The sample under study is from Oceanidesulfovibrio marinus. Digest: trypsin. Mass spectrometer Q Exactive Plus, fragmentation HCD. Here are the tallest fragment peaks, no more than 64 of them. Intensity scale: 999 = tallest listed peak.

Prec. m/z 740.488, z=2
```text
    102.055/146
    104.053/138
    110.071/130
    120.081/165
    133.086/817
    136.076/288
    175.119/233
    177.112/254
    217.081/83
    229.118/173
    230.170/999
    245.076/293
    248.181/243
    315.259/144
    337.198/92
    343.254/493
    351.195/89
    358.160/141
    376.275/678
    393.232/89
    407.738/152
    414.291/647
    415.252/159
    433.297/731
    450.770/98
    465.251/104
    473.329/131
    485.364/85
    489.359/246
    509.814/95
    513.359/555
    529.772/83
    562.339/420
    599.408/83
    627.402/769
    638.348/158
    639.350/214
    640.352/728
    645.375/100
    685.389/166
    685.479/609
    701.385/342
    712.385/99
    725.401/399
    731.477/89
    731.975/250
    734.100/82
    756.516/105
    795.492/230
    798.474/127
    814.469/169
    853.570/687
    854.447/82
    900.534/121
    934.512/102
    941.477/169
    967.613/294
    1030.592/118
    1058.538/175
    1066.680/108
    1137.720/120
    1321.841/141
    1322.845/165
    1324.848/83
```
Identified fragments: {"y1+": 376.28, "y2+": 489.36, "y4+": 685.48, "y5+": 756.52, "y6+": 853.57, "y7+": 967.61, "y8+": 1066.68, "y9+": 1137.72, "b1+": 343.25, "b2+": 414.29, "b3+": 513.36, "b4+": 627.40, "b6+": 795.49, "a1+": 315.26, "a3+": 485.36, "a4+": 599.41, "parent-H2O++": 731.48, "parent-NH3++": 731.98, "intact tag": 230.17}
Assignment: (+229.16)-LAVNPAPVLK(+229.16) (prob. 0.99)
PTMs: a TMT 6/10/11-plex tag on the N-terminus and a TMT 6/10/11-plex tag on K10 | Molecular formula: C64[13C]8H124N14[15N]2O16 | Monoisotopic mass: 1478.9590 Da | Explained intensity: 44% | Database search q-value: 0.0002 | Residues the ladder does not order: P7-V8